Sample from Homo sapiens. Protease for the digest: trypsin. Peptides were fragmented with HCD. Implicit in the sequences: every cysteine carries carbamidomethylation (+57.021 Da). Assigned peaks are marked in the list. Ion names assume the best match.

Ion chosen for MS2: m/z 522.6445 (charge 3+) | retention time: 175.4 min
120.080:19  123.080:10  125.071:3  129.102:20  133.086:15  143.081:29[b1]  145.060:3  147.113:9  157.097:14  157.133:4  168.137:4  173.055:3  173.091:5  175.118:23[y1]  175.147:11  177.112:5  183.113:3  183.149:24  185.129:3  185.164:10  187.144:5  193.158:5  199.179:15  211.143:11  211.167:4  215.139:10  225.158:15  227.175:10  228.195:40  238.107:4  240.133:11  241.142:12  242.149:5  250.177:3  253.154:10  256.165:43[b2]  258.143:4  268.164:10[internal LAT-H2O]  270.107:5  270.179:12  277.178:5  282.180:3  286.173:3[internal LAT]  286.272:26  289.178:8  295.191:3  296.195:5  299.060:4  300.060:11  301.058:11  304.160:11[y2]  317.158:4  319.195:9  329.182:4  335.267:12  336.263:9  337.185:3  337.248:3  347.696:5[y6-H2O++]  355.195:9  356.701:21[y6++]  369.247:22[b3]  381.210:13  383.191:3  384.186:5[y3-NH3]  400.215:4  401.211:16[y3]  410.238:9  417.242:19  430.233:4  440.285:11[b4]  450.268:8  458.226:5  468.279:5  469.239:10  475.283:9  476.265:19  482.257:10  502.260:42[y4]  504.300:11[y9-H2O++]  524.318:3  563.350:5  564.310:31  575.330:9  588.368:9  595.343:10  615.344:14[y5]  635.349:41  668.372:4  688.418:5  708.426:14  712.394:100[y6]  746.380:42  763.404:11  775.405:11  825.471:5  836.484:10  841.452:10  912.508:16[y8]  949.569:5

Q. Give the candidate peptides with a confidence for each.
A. (carb)-VLLATLSIPITPER
Probability correct: 99%

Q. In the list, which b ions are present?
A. b1, b2, b3 and b4.